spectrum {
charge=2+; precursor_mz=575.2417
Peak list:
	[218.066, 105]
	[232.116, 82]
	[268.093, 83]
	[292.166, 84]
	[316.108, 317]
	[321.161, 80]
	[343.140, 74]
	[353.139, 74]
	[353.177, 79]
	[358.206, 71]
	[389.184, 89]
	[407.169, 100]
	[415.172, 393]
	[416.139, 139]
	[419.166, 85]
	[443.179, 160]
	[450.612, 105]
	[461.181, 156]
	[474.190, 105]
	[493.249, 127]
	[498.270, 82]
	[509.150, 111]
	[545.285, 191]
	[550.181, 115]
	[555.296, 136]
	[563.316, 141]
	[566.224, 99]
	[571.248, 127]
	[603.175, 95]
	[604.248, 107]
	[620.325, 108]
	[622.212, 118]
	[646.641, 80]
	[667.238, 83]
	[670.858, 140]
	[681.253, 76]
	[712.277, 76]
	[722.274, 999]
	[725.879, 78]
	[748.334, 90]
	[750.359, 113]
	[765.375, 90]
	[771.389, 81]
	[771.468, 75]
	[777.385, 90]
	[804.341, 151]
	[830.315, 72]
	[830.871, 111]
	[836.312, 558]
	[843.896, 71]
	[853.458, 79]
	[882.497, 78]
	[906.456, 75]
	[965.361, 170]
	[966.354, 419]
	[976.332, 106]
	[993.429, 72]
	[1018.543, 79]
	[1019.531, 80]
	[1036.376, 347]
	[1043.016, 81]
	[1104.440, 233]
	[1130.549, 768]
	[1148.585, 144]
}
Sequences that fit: {"LAENFC(cam)VC(cam)H": 0.98}
Molecular formula: C48H72N14O15S2
Calculated monoisotopic mass: 1148.4743 Da
Intensity explained: 25%
Source protein: Adenylate kinase 2, mitochondrial (Ak2, Q9WTP6)
Precursor neutral mass: 1148.469 Da
Termini: one end was not made by the enzyme
Peak assignments: 316.108 y2+, 415.172 y3+, 722.274 y5+, 836.312 y6+, 965.361 y7+

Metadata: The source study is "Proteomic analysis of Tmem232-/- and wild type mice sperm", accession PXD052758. Sample origin: Mus musculus. The sample: material: sperm from caudal epididymis; time: 8 weeks old; multiplexed genotypes: Tmem232 knockout and wild type. Proteolysis was carried out with trypsin. Acquisition instrument: timsTOF Pro. Charge deconvolution was applied to those fragments whose charge was readable.